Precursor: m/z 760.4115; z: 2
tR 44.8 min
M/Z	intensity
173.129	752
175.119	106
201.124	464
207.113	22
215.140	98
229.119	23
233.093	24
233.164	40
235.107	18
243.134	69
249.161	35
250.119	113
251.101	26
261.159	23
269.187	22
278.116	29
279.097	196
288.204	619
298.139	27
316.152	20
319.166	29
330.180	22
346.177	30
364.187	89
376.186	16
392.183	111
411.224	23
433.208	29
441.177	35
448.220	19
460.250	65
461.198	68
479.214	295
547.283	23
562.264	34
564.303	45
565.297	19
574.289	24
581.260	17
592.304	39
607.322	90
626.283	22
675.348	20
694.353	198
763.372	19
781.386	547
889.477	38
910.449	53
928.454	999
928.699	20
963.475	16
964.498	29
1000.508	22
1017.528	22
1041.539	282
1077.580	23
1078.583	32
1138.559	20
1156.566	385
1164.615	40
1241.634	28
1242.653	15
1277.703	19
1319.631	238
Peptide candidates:
* EIIFQTLLNWDK (prob. 0.85)
Modified residues: none
Calculated monoisotopic mass: 1518.8082 Da
Error: +0.1 ppm
Observed mass: 1518.808 Da
Order not fixed by the main ion series: E1-I2, T6-L7, W10-K12
Peak labels:
ion	m/z
y3	448.220
y4	562.264
y5	675.348
y7	889.477
y8	1017.528
y9	1164.615
y10	1277.703
b2	243.134
y8-NH3	1000.508
y9-NH3^2+	574.289
a2	215.140
Likely co-fragmented peptide: SLYDIFSSFGDIR/2 at m/z 760.38, with y1 175.119, b2 201.124, y2 288.204, b3 364.187, y4 460.250, b4 479.214, y5 607.322, y6 694.353, y7 781.386, y8 928.454, y9 1041.539, y10 1156.566, y11 1319.631

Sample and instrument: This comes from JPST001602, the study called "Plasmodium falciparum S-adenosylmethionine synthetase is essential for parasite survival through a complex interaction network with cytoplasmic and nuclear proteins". Conditions of this sample: organism: Plasmodium falciparum; strain: NF54; extract: streptavidin pull-down of biotinylated proteins; method: nanoLC-MS/MS Orbitrap Exploris 480 DDA positive mode. The proteins were cleaved with trypsin. Fragmented using HCD.